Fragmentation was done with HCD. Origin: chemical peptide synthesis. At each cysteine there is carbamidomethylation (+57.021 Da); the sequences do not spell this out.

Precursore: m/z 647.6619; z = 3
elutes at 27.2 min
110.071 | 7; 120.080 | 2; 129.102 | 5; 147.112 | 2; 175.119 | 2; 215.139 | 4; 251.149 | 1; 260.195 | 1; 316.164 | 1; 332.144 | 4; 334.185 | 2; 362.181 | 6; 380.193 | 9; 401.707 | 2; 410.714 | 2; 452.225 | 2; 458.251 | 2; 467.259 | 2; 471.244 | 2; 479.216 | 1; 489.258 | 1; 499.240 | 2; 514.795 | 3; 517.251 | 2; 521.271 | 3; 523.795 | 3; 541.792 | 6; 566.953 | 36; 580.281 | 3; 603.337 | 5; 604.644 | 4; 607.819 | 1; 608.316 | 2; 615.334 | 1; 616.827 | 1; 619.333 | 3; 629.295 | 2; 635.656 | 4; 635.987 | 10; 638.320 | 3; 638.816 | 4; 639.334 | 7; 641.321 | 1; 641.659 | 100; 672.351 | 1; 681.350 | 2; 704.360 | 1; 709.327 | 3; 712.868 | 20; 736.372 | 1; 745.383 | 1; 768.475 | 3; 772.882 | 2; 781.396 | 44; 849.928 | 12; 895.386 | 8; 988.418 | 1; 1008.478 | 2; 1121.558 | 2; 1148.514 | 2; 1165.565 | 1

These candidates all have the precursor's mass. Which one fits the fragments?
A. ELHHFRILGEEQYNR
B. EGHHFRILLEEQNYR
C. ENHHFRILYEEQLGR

Choose A, ELHHFRILGEEQYNR. A count of matched b and y ions gives 19 for A, 7 for B and 1 for C.

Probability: 99%
Labelled peaks:
imm. H: 110.071
imm. F: 120.080
y1: 175.119
a2: 215.139
LH internal: 251.149
b3-H2O: 362.181
b3: 380.193
b6-H2O^2+: 401.707
b6^2+: 410.714
y3: 452.225
b7-H2O^2+: 458.251
b7^2+: 467.259
a4: 489.258
b4-H2O: 499.240
b8-H2O^2+: 514.795
b4: 517.251
y12^3+: 521.271
b8^2+: 523.795
y13^3+: 566.953
y4: 580.281
y14^3+: 604.644
b10-H2O^2+: 607.819
b10-NH3^2+: 608.316
b10^2+: 616.827
y10^2+: 639.334
p-H2O^3+: 641.659
b11-H2O^2+: 672.351
b11^2+: 681.350
y11-NH3^2+: 704.360
y5: 709.327
y11^2+: 712.868
b12-H2O^2+: 736.372
b12^2+: 745.383
y12-NH3^2+: 772.882
y12^2+: 781.396
y13^2+: 849.928
y7: 895.386
y8: 1008.478
y9: 1121.558